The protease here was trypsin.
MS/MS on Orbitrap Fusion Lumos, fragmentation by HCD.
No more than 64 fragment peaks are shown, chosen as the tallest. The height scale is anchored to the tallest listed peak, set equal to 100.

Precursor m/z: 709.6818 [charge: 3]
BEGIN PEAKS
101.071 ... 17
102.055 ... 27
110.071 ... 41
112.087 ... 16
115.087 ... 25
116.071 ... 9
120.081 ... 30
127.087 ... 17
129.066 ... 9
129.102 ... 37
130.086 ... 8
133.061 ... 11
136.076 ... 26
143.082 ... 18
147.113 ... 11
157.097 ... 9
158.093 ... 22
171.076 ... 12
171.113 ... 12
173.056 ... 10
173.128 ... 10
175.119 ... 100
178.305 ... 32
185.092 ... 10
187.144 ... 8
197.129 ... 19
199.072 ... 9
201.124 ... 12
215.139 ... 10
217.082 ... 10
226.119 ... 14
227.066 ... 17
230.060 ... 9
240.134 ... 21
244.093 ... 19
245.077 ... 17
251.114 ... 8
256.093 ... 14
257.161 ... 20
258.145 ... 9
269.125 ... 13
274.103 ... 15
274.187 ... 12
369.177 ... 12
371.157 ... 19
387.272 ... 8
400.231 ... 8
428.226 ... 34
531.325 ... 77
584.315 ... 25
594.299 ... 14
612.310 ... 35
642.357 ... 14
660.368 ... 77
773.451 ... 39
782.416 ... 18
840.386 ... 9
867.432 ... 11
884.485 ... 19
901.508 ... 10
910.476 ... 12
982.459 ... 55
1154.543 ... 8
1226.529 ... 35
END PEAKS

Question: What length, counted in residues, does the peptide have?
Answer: The peptide is 20 residues long.

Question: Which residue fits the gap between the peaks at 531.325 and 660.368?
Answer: The spacing of 129.043 matches glutamate (E), whose residue mass is 129.043.

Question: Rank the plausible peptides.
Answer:
- AAERPSPTGDEDQLEGSLVR | 99%

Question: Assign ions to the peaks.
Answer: imm(Q) (101.071); imm(E) (102.055); imm(R-NH3) (112.087); a2 (115.087); b2 (143.082); int(PS-CO) (157.097); y1-NH3 (158.093); int(GD) (173.056); int(SL-CO) (173.128); y1 (175.119); int(PS) (185.092); int(SL) (201.124); int(DE-CO) (217.082); int(DE-H2O) (227.066); int(GSL-H2O) (240.134); int(DQ) (244.093); int(DE) (245.077); int(TGD-H2O) (256.093); y2-NH3 (257.161); int(GSL) (258.145); int(TGD) (274.103); y2 (274.187); int(PTGD) (371.157); y3 (387.272); a4 (400.231); b4 (428.226); y5 (531.325); a6 (584.315); b6-H2O (594.299); b6 (612.310); y6-H2O (642.357); y6 (660.368); y7 (773.451); b9 (867.432); y8-NH3 (884.485); y8 (901.508); b10 (982.459); b12 (1226.529)

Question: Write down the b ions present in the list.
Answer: b2, b4, b6, b9, b10 and b12.

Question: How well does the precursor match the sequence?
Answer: Taking 709.6819 as the calculated m/z, the error equals -0.2 ppm.